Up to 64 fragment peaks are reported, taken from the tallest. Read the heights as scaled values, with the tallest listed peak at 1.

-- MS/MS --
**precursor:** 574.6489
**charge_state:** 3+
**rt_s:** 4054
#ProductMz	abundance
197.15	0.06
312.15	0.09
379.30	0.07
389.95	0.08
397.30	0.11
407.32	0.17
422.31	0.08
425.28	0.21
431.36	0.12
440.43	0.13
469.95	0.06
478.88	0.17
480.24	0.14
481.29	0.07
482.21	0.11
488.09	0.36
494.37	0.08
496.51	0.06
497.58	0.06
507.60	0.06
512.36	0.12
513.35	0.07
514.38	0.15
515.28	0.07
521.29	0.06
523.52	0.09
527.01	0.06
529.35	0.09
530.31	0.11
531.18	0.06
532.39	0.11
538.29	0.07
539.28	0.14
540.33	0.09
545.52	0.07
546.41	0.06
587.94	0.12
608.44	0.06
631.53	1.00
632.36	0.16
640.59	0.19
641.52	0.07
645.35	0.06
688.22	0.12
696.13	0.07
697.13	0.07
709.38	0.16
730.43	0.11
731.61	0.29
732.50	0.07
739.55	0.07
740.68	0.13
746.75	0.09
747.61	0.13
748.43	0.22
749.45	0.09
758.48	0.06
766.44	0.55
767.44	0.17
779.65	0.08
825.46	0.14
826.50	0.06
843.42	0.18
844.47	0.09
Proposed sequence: EISLSEALLGTQFSVK
P(correct): 99%
Modifications: none; Molecular formula: C77H128N18O26; Calculated monoisotopic mass: 1720.9247 Da; Error: +0.1 ppm; Share of listed intensity explained: 56%; Precursor neutral mass: 1720.925 Da; Residues the ladder does not order: E1-I2, F13-K16
Interpreted peaks:
m/z 312.15: b3-H2O
m/z 422.31: b8²⁺
m/z 425.28: b4-H2O
m/z 431.36: y8-H2O²⁺
m/z 440.43: y8²⁺
m/z 478.88: b9²⁺
m/z 480.24: y4
m/z 512.36: b5-H2O
m/z 530.31: b5
m/z 532.39: y10²⁺
m/z 587.94: y11-H2O²⁺
m/z 608.44: y5
m/z 631.53: y12-H2O²⁺
m/z 640.59: y12²⁺
m/z 697.13: y13²⁺
m/z 709.38: y6
m/z 730.43: b7
m/z 740.68: y14²⁺
m/z 748.43: y7-H2O
m/z 749.45: y7-H2O+i
m/z 766.44: y7
m/z 767.44: y7+i
m/z 825.46: b8-H2O
m/z 826.50: b8-H2O+i
m/z 843.42: b8
m/z 844.47: b8+i

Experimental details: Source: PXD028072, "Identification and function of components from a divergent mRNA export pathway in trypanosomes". Source organism: Trypanosoma cruzi Dm28c. Experimental condition: strain: Dm28c; genotype: wild type. Proteins were proteolysed with trypsin. MS used: LTQ Orbitrap XL ETD. MS2 resolution: low (0.5 m/z tolerance).